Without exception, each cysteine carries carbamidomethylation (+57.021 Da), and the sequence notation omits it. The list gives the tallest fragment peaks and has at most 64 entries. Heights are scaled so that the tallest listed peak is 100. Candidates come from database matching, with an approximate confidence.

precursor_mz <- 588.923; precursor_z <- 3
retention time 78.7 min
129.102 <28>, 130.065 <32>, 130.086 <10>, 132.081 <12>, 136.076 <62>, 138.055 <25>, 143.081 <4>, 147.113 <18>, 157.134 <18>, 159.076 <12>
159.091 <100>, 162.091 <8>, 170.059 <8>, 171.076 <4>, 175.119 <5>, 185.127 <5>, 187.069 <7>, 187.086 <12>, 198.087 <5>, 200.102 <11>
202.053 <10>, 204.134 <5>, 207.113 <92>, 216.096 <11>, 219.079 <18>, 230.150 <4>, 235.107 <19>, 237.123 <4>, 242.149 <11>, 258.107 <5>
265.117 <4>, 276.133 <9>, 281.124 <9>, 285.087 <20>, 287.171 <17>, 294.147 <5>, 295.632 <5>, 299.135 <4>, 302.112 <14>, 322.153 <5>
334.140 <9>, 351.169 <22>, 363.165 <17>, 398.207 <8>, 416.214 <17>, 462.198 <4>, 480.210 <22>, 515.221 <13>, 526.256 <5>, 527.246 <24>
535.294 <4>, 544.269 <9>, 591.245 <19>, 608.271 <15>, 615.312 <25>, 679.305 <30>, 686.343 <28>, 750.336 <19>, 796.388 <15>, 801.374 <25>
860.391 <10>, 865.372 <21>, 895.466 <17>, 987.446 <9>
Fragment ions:
147.113 → y1
294.147 → y2
351.169 → y3
480.210 → y4
608.271 → y5
679.305 → y6
750.336 → y7
865.372 → y8
235.107 → b2
363.165 → b3
129.102 → y1-H2O
130.086 → y1-NH3
230.150 → y2-CH4SO
287.171 → y3-CH4SO
334.140 → y3-NH3
416.214 → y4-CH4SO
462.198 → y4-H2O
544.269 → y5-CH4SO
591.245 → y5-NH3
295.632 → y5-H2O++
615.312 → y6-CH4SO
686.343 → y7-CH4SO
801.374 → y8-CH4SO
987.446 → y9-CH4SO
207.113 → a2
143.081 → int. AA
159.076 → int. DA-CO
187.069 → int. DA
198.087 → int. QS-H2O
200.102 → int. AQ
216.096 → int. QS
237.123 → int. TY-CO
258.107 → int. QE
265.117 → int. TY
276.133 → int. FQ
302.112 → int. WD
136.076 → imm(Y)
159.091 → imm(W)
Candidate peptides:
1. SFQSTYWDAAQEGM[Oxidation]K 99%
PTMs: oxidation on M14
Formula: C77H109N19O27S
Theoretical neutral mass: 1763.7461 Da
Intensity explained: 70%
Cleavages seen: 10 of 14
Measured neutral mass: 1763.747 Da
Residues whose order the peaks leave open: S1-F2, S4-W7

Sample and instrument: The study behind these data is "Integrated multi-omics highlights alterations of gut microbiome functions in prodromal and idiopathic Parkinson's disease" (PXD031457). Conditions of this sample: organism: human gut metagenome; material: feces; clinical group: idiopathic REM sleep behaviour disorder. The peptides result from digestion with trypsin. Acquisition was done on Q Exactive HF.